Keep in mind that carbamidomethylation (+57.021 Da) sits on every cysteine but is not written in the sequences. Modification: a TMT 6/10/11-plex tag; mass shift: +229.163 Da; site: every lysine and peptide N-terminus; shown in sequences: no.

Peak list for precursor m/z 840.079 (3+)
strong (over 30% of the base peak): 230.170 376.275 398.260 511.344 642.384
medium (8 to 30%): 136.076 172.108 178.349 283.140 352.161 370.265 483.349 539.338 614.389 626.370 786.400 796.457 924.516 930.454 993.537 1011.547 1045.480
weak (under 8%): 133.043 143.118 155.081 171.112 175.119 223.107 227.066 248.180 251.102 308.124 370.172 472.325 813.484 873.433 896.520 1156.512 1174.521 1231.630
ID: PAIMPGQSYGLEDGSCSYK (99%)
Calculated mass: 2517.2285 Da
Explained intensity: 92%
Bonds covered: 15 of 18
Neutral mass: 2517.215 Da
Termini: one end was not made by the enzyme
Annotated peaks: 133.043 = imm C(cam), 136.076 = imm Y, 143.118 = GL-CO internal, 155.081 = PG internal, 171.112 = GL internal, 223.107 = SY-CO internal, 230.170 = cleaved tag, 251.102 = SY internal, 283.140 = PGQ internal, 308.124 = SYG internal, 370.172 = PGQS internal, 370.265 = a2, 376.275 = y1, 398.260 = b2, 483.349 = a3, 511.344 = b3, 539.338 = y2, 614.389 = a4, 626.370 = y3, 642.384 = b4, 786.400 = y4, 796.457 = b6, 873.433 = y5, 896.520 = a7, 924.516 = b7, 930.454 = y6, 993.537 = b8-H2O, 1011.547 = b8, 1045.480 = y7, 1156.512 = y8-H2O, 1174.521 = y8, 1231.630 = b10

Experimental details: The study covers Homo sapiens and Mus musculus. Cryo-pulverized tumors lysed in 8M urea, LysC/trypsin digested, TMT11 labelled, high-pH RP fractionated (96 to 25 fractions); Fe-NTA phosphopeptide enrichment; Easy-nLC 1200 with Orbitrap Fusion Lumos, HCD. Sample details: material: patient-derived xenograft tumor; clinical group: ER-positive breast cancer; fraction: 05. For digestion, trypsin was used. Ions fragmented via HCD.